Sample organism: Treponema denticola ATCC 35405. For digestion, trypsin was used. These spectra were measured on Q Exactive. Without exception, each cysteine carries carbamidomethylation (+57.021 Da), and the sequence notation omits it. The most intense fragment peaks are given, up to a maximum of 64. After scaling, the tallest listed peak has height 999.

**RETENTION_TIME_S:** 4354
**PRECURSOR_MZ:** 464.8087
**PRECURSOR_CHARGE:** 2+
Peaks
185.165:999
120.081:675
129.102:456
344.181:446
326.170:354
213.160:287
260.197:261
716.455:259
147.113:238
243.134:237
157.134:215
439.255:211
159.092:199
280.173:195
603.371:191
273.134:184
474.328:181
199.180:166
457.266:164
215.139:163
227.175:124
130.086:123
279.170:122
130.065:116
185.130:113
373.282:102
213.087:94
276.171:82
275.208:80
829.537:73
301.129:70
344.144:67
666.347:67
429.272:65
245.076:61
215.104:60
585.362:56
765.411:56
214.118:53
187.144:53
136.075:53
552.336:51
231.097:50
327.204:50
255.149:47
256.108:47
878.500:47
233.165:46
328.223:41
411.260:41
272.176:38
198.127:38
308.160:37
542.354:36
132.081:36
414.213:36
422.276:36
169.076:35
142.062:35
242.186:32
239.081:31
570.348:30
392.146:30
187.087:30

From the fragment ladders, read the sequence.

With m/z 464.8087 and charge 2+, the precursor has a neutral mass of 927.603 Da.

Start at 19.018 (water plus a proton) and follow the y series from the C-terminus:
y1 147.113: +128.095 = K
y2 260.197: +113.084 = L/I
y3 373.282: +113.085 = L/I
y4 474.328: +101.046 = T
y5 603.371: +129.043 = E
y6 716.455: +113.084 = L/I
y7 829.537: +113.082 = L/I
What remains between the final y ion and the whole peptide (MH+)? 99.07 = V

Matched to VLIETLLK, 927.600 Da calc. Telling L from I takes more than these masses.

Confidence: near certain, 99%
Peak labels: 185.165 -> a2, 129.102 -> y1-H2O, 344.181 -> internal-IET, 326.170 -> internal-IET-H2O, 213.160 -> b2, 260.197 -> y2, 716.455 -> y6, 147.113 -> y1, 603.371 -> y5, 474.328 -> y4, 457.266 -> internal-LIET, 130.086 -> y1-NH3, 373.282 -> y3, 829.537 -> y7, 585.362 -> y5-H2O, 328.223 -> internal-TLL, 242.186 -> y2-H2O
Likely also present: IVNWLVDEFKK/3 at m/z 464.26, with 275.208 -> y2, 327.204 -> b3, 422.276 -> y3, 666.347 -> y5, 765.411 -> y6, 878.500 -> y7